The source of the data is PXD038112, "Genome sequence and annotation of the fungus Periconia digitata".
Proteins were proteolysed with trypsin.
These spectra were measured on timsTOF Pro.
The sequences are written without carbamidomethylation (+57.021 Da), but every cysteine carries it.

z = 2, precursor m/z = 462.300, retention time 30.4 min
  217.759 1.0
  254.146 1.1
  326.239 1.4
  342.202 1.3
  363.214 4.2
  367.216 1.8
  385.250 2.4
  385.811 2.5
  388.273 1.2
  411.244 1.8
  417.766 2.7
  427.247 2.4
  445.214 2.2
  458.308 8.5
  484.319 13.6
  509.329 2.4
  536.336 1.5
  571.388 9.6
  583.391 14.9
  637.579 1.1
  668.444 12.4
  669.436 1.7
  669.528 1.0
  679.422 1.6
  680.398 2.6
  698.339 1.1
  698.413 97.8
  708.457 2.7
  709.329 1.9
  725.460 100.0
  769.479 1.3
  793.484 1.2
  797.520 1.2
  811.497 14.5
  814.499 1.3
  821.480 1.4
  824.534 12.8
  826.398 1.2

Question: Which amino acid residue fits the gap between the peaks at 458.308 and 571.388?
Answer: Difference 113.080, in line with leucine or isoleucine (L/I) (residue mass 113.084).

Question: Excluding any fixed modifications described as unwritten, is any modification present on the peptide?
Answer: No, nothing to report.

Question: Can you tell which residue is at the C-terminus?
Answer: Arginine, written R.

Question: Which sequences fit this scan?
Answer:
  VVGPLALVR - 0.99

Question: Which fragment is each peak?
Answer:
| m/z | ion |
|---|---|
| 458.308 | y4+ |
| 571.388 | y5+ |
| 668.444 | y6+ |
| 725.460 | y7+ |
| 824.534 | y8+ |
Probably mixed in: LIDVVLPR (2+, m/z 462.79): b3+ 342.202, y5+ 583.391, y6+ 698.413, y7+ 811.497